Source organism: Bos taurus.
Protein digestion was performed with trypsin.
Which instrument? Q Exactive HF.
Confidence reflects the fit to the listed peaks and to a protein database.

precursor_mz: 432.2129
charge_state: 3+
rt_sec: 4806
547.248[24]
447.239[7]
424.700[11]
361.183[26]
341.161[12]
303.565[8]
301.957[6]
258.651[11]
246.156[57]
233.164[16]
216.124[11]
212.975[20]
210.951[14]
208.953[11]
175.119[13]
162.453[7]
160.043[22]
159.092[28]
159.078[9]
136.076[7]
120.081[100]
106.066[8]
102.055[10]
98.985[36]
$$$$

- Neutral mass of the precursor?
  It comes to 1293.617 Da, via (m/z − 1.00728) × 3.

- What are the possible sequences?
  #1 FLWPGFGEN[Deamidated]AR [0.99]

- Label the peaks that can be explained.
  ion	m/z
imm F	120.081
y2	246.156
imm W	159.092
y3	361.183
y5	547.248
a2	233.164
y1	175.119
internal-WPG	341.161
y8(2+)	424.700
imm E	102.055
b3	447.239

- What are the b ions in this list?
  b3.

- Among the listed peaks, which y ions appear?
  y1, y2, y3, y5 and y8.

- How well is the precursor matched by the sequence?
  We calculate m/z 432.2120, so the error is +2.0 ppm.

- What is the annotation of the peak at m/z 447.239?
  Peak m/z 447.239 -> b3: the first 3 residues (FLW), charge 1+.